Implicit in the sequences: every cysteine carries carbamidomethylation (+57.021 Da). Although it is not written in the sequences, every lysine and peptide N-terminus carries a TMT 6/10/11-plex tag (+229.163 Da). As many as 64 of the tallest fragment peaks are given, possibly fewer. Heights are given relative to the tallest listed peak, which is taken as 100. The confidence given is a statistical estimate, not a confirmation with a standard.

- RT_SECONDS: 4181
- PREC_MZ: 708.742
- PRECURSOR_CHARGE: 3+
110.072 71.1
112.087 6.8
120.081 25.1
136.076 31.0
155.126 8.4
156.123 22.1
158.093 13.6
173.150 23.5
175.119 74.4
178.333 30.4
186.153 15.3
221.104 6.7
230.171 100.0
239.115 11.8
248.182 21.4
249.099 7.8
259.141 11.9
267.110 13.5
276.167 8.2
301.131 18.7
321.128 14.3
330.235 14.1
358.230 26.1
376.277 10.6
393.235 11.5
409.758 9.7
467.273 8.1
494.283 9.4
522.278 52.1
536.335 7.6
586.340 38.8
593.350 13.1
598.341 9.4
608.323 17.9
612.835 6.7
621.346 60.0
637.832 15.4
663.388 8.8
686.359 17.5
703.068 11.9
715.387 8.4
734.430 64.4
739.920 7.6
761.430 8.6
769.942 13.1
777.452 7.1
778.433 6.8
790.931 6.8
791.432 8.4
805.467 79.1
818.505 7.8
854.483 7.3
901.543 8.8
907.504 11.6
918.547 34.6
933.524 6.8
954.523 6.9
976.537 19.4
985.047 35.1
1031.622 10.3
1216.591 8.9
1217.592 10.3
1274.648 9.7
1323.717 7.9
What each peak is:
m/z 175.119: y1
m/z 276.167: y2
m/z 901.543: y8
m/z 769.942: y11^2
m/z 358.230: b1
m/z 586.340: b3
m/z 715.387: b4
m/z 158.093: y1-NH3
m/z 259.141: y2-NH3
m/z 761.430: y11-NH3^2
m/z 330.235: a1
m/z 703.068: precursor-NH3^3
m/z 112.087: Imm-R-NH3
m/z 230.171: tag ion
Top candidate: QLDEKEALISQLTR plus a sodium ion in place of a proton (+21.982 Da), site not determined, 40%; anything else, 60%
Measured neutral mass: 2123.204 Da

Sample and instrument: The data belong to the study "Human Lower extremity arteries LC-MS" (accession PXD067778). Material from Homo sapiens was analysed. Experimental condition: material: lower extremity artery. Protease: trypsin. The spectra come from TripleTOF 5600, and fragmentation was by HCD.